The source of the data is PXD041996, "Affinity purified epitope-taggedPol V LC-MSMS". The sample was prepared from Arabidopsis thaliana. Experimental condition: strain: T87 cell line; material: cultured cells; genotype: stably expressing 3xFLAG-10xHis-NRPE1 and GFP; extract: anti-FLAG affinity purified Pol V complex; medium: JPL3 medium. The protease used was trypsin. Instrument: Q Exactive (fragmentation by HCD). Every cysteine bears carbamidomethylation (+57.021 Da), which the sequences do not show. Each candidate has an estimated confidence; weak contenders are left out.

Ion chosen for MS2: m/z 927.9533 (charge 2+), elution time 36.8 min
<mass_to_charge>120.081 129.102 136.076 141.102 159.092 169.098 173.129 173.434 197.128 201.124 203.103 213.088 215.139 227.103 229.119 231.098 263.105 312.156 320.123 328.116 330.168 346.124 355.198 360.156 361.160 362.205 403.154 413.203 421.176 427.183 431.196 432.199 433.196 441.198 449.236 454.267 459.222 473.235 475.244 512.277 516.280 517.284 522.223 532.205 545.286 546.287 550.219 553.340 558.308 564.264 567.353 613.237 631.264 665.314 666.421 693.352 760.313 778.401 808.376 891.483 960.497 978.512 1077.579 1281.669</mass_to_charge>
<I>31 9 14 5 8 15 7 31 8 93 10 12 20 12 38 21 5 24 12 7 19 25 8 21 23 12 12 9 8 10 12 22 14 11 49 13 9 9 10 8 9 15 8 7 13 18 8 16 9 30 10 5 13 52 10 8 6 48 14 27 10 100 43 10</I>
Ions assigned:
362.205: y4
449.236: y5 +S
564.264: y6 +D
665.314: y7 +T
778.401: y8 +L
891.483: y9 +L
978.512: y10 +S
1077.579: y11 +V
1281.669: y13 +GF
229.119: b2 +DI
330.168: b3 +T
631.264: b6 +EDG
129.102: y1-H2O
960.497: y10-H2O
312.156: b3-H2O
441.198: b4-H2O
760.313: b7-H2O
201.124: a2
197.128: IT-H2O internal
203.103: TE-CO internal
213.088: TE-H2O internal
215.139: IT internal
231.098: TE internal
320.123: DGF internal
328.116: TED-H2O internal
346.124: TED internal
120.081: imm(F)
First choice: DITEDGFVSLLTDSGGTK (0.99)
PTMs: none; Formula: C79H127N19O32; Monoisotopic mass: 1853.8895 Da; Observed mass: 1853.892 Da; Termini: one end was not made by the enzyme; Order not fixed by the main ion series: D1-I2, E4-D5, G15-K18